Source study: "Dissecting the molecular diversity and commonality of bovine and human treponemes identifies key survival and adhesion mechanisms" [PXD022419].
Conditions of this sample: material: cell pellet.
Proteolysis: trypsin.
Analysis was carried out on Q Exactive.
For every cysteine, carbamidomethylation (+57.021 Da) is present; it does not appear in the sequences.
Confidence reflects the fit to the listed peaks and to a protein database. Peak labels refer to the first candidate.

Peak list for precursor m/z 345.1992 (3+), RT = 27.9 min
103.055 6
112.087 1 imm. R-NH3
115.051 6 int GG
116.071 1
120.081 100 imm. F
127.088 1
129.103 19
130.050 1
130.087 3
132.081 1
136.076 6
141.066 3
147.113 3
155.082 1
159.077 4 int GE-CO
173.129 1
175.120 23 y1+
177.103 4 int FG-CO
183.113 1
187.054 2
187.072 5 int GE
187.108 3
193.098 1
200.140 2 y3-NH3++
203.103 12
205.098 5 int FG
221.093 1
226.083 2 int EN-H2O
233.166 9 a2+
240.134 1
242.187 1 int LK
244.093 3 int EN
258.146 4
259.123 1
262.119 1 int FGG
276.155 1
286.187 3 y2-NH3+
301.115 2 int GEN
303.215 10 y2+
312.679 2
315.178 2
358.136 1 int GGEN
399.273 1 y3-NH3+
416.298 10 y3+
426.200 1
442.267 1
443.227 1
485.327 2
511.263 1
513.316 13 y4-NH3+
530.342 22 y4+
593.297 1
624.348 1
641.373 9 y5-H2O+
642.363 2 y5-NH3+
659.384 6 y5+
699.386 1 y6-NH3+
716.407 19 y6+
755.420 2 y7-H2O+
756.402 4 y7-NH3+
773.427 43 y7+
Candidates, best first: {"LFGGENLKR": "firm, 99%"}
Modified residues: none | Calculated monoisotopic mass: 1032.5716 Da | Precursor error: +4.0 ppm | Matched intensity: 78% | Cleavages seen: 7 of 8 | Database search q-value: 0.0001 | Protein: Protein translocase subunit SecA (secA, A0AA87NRB2) | Observed mass: 1032.576 Da